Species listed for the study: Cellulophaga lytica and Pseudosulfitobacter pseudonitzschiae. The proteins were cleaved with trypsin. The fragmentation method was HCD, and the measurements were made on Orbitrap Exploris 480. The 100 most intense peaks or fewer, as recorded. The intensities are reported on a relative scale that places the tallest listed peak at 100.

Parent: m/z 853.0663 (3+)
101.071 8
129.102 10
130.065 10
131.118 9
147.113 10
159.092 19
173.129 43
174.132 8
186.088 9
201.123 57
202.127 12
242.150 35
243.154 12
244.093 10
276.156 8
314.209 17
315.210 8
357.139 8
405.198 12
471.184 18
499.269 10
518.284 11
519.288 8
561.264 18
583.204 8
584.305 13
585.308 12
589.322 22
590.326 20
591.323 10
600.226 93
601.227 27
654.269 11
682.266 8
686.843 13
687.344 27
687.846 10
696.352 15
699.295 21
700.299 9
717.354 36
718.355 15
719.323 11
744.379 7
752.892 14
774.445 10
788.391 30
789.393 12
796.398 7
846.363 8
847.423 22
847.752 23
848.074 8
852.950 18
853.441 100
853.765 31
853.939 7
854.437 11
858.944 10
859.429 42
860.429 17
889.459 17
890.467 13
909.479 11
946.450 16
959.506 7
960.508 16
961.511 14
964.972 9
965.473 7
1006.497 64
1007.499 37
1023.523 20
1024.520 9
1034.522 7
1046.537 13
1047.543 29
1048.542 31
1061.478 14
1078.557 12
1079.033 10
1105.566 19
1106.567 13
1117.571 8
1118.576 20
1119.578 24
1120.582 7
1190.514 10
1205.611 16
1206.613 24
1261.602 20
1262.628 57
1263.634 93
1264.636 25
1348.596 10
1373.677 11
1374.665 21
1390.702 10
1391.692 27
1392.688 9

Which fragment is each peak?
m/z 129.102: y1-H2O
m/z 147.113: y1
m/z 159.092: imm W
m/z 201.123: y2-NH3
m/z 202.127: y2-NH3 iso1
m/z 244.093: b2
m/z 499.269: b4
m/z 719.323: y6
m/z 796.398: b7
m/z 909.479: b8
m/z 946.450: y9
m/z 1006.497: b9-NH3
m/z 1007.499: b9-NH3 iso1
m/z 1023.523: b9
m/z 1024.520: b9 iso1
m/z 1061.478: y10
m/z 1190.514: y11
m/z 1348.596: y13

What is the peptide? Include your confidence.
1) ENRVPEALNWSAEDGGIENEEAK [98%]

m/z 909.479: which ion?
The ion at m/z 909.479 is b8, corresponding to the first 8 residues (ENRVPEAL), charge 1+.

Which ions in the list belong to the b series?
b2, b4, b7, b8 and b9.